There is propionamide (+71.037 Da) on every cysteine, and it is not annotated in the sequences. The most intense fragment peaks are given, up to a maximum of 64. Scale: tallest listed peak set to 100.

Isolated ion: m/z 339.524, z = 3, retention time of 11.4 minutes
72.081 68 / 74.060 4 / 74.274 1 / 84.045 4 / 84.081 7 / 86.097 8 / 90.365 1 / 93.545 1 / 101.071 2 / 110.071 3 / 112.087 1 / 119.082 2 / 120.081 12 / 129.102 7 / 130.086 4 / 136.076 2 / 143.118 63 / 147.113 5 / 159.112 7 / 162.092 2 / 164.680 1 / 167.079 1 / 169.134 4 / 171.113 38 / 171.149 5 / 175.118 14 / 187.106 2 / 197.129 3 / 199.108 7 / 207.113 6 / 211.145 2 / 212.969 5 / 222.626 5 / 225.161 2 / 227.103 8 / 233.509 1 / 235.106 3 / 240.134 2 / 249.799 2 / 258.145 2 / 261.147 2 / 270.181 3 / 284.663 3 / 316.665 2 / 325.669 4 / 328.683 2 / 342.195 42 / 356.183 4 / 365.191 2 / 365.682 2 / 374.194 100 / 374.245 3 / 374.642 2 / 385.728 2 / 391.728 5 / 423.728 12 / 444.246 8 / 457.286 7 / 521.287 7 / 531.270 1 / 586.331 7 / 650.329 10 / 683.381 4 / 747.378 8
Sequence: AVVPEM[+15.9949]AKR
P(correct): 0.99
Competing matches: none in contention
Modifications: oxidation on M6; Elemental formula: C43H77N13O13S; Share of listed intensity explained: 78%; Cleavages seen: 5 of 8; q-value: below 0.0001; Source protein: Dehydrogenase/reductase SDR family member 4 (DHRS4, Q8SPU8); Measured neutral mass: 1015.550 Da
Explained peaks:
| m/z | ion |
|---|---|
| 175.118 | y1 |
| 521.287 | y4 |
| 261.147 | y4 2+ |
| 650.329 | y5 |
| 325.669 | y5 2+ |
| 747.378 | y6 |
| 374.194 | y6 2+ |
| 249.799 | y6 3+ |
| 423.728 | y7 2+ |
| 171.113 | b2 |
| 270.181 | b3 |
| 457.286 | y4-CH4SO |
| 586.331 | y5-CH4SO |
| 316.665 | y5-H2O 2+ |
| 683.381 | y6-CH4SO |
| 342.195 | y6-CH4SO 2+ |
| 365.191 | y6-H2O 2+ |
| 365.682 | y6-NH3 2+ |
| 391.728 | y7-CH4SO 2+ |
| 143.118 | a2 |
| 169.134 | internal-VP-CO |
| 197.129 | internal-VP |
| 199.108 | internal-PE-CO |
| 227.103 | internal-PE |
| 72.081 | imm V |
| 84.045 | imm E-H2O |
| 84.081 | imm K-NH3 |
| 112.087 | imm R-NH3 |

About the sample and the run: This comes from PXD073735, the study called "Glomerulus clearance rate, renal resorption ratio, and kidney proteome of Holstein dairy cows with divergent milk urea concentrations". Sample from Bos taurus. Conditions of this sample: strain: German Holstein; material: kidney cortex and medulla; medium: total mixed ration, 15% crude protein. The peptides result from digestion with trypsin. Measured on Q Exactive HF.